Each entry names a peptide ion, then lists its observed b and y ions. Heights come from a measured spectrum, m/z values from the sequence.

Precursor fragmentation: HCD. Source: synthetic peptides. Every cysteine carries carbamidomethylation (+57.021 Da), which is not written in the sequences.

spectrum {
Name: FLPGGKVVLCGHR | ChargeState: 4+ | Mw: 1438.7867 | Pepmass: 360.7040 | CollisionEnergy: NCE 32
M/Z         norm. int.  Ion
529.230     10000       y4
175.119     8921        y1
642.314     7417        y5
741.382     5459        y6
369.199     5029        y3
840.451     3428        y7
541.798     1818        y10^2
393.885     1390        y11^3
265.119     1010        y4^2
261.160     880         b2
312.178     832         y2
321.661     592         y5^2
513.287     374         y9^2
371.195     212         y6^2
361.534     191         y10^3
185.103     164         y3^2
156.593     157         y2^2
590.324     139         y11^2
}

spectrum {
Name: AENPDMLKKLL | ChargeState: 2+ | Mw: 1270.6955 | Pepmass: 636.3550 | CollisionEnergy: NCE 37
M/Z         norm. int.  Ion
201.087     10000       b2
479.294     3271        y8^2
132.102     2612        y1
373.281     2216        y3
315.130     2078        b3
957.580     1791        y8
245.186     1447        y2
860.527     1017        y7
745.500     975         y6
430.767     688         y7^2
614.460     634         y5
1071.623    624         y9
}

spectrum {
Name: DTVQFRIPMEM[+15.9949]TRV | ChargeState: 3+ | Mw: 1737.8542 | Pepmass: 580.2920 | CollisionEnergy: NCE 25
M/Z         norm. int.  Ion
712.363     10000       y11^2
648.334     5654        y10^2
761.897     4390        y12^2
217.082     1792        b2
440.207     1781        y7^2
574.799     1417        y9^2
879.406     1109        y7
374.193     866         b6^2
860.462     672         b7
747.378     547         b6
651.313     429         y5
522.270     419         y4
782.354     386         y6
316.150     384         b3
444.209     317         b4
479.261     244         b8^2
430.735     148         b7^2
496.749     139         y8^2
118.086     139         y1
591.277     79          b5
375.235     59          y3
}